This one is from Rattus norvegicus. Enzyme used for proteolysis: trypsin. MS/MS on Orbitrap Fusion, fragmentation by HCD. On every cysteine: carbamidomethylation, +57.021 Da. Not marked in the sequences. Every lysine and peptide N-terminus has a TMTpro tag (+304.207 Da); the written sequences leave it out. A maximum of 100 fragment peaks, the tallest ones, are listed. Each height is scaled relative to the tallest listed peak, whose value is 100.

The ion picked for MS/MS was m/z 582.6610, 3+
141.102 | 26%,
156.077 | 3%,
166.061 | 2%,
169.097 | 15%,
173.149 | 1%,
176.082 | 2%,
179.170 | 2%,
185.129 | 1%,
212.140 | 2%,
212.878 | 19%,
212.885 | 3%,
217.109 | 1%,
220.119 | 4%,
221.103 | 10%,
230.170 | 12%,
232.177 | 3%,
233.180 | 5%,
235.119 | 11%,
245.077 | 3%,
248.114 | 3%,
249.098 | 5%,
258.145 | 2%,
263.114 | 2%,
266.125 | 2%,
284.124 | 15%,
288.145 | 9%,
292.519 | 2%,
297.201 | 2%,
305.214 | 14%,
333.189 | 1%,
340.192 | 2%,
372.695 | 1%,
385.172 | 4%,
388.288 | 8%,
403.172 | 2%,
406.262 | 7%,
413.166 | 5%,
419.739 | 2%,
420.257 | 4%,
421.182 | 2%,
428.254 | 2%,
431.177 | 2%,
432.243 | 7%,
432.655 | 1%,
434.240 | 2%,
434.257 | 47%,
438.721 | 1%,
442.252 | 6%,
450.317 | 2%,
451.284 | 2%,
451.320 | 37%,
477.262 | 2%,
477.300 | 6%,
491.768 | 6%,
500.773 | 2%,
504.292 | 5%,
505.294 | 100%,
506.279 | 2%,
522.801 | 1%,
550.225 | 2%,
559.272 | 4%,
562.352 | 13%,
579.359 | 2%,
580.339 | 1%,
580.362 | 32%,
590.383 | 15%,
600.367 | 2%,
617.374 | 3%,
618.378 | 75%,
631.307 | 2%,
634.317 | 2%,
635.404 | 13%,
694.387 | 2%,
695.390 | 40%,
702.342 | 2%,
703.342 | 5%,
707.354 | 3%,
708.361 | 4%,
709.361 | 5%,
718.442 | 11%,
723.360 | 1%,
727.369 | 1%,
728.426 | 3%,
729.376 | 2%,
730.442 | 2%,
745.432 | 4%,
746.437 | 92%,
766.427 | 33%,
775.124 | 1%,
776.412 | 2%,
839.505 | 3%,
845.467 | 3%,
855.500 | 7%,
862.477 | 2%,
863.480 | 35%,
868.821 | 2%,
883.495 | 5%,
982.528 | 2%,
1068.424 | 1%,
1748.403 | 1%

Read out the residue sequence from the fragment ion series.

Precursor record: m/z 582.6610 | charge 3+ | neutral mass 1744.961 Da.

The y series is read from the C-terminus and starts from water plus a proton (19.018):
y1 451.320: +432.302 = K(+304.21)
y2 580.362: +129.042 = E
y3 695.390: +115.028 = D
y4 766.427: +71.037 = A
y5 863.480: +97.053 = P
Gap from the last y ion to MH+: 882.49 = an unresolved gap

From a start of one proton (1.007), the b ions read from the N-terminal end:
b1 434.257: +433.250 = E with the terminal +304.21
b2 505.294: +71.037 = A
b3 618.378: +113.084 = L/I
b4 746.437: +128.059 = Q
b5 883.495: +137.058 = H

Peptide matched to the spectrum: EAIQHPADEK, computed mass 1744.960 Da. The ladders do not distinguish L from I.

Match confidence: 99%
Fragment annotation:
y1 451.320
y2 580.362
y3 695.390
y4 766.427
y5 863.480
y5^2 432.243
y6^2 500.773
b1 434.257
b2 505.294
b3 618.378
b4 746.437
b5 883.495
b5^2 442.252
y2-H2O 562.352
y5-H2O 845.467
y6-H2O 982.528
y6-H2O^2 491.768
b3-H2O 600.367
b4-H2O 728.426
a1 406.262
a2 477.300
a3 590.383
a4 718.442
a5 855.500
PA-CO internal 141.102
PA internal 169.097
AI internal 185.129
HP internal 235.119
DE internal 245.077
QH internal 266.125
PAD internal 284.124
PADE internal 413.166
HPAD internal 421.182
tag ion 305.214